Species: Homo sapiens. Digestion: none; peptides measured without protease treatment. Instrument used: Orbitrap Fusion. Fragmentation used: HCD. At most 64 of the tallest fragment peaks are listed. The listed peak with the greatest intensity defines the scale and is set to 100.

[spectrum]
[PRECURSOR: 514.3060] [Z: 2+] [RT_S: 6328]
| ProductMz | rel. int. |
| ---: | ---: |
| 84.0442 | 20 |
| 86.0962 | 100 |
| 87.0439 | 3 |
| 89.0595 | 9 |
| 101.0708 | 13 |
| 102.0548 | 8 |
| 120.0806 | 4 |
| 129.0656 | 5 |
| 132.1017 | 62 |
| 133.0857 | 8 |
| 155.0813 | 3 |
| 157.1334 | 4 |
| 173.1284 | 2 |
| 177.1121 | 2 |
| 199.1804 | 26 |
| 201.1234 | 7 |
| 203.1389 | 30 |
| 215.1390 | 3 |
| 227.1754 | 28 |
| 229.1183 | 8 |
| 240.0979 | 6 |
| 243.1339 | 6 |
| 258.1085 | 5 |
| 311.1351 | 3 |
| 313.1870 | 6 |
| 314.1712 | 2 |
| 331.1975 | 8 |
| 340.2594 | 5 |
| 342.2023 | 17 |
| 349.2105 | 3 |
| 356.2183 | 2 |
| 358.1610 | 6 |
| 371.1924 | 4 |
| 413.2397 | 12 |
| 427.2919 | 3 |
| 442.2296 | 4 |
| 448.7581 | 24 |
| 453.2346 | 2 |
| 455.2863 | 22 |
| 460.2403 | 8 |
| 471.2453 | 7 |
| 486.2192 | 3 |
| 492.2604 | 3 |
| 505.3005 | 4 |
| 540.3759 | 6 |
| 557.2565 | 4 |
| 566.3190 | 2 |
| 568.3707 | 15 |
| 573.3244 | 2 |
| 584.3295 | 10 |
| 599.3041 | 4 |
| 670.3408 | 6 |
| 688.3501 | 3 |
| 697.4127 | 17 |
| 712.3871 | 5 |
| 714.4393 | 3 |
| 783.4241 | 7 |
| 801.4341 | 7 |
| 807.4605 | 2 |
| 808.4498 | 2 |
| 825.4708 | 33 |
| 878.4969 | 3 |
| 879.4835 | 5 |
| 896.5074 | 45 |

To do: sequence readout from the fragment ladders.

Precursor m/z = 514.3060, charge = 2+, neutral mass = 1026.597 Da.

y ladder (C-terminus first), start = water + proton (19.018):
y1 132.1017: +113.0839 = L/I
y2 203.1389: +71.0372 = A
y3 331.1975: +128.0586 = Q
y4 460.2403: +129.0428 = E
y5 573.3244: +113.0841 = L/I
y6 688.3501: +115.0257 = D
y7 801.4341: +113.0840 = L/I
The whole peptide (MH+) lies 226.17 above the last y ion, matching maybe L/I + L/I

b series, read from the N-terminus, beginning at a proton (1.007):
b2 227.1754: +226.1681 = maybe L/I + L/I
b3 340.2594: +113.0840 = L/I
b4 455.2863: +115.0269 = D
b5 568.3707: +113.0844 = L/I
b6 697.4127: +129.0420 = E
b7 825.4708: +128.0581 = Q
b8 896.5074: +71.0366 = A
From the last b ion to the whole peptide (MH+, less water): 113.09 = L/I

Reading, N- to C-terminus: {226.1681}LDLEQAL (unresolved stretches are given as masses). I and L are not distinguished.

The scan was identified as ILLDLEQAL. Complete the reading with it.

IL weighs 226.168, for the gap of 226.1681.
Whole peptide: calculated 1026.596 Da, measured 1026.597.

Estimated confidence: almost certain, 99%
Marked peaks:
84.04,immonium E-H2O
86.10,immonium L/I
101.07,immonium Q
102.05,immonium E
132.10,y1
199.18,a2
201.12,internal LD-CO
203.14,y2
215.14,internal LE-CO
227.18,b2
229.12,internal LD
240.10,internal EQ-H2O
243.13,internal LE
258.11,internal EQ
313.19,y3-H2O
314.17,y3-NH3
331.20,y3
340.26,b3
342.20,internal LLD
358.16,internal DLE
371.19,internal LEQ
427.29,a4
442.23,y4-H2O
455.29,b4
460.24,y4
471.25,internal LDLE
486.22,internal DLEQ
505.30,prec-H2O 2+
540.38,a5
568.37,b5
573.32,y5
670.34,y6-H2O
688.35,y6
697.41,b6
783.42,y7-H2O
801.43,y7
807.46,b7-H2O
808.45,b7-NH3
825.47,b7
878.50,b8-H2O
879.48,b8-NH3
896.51,b8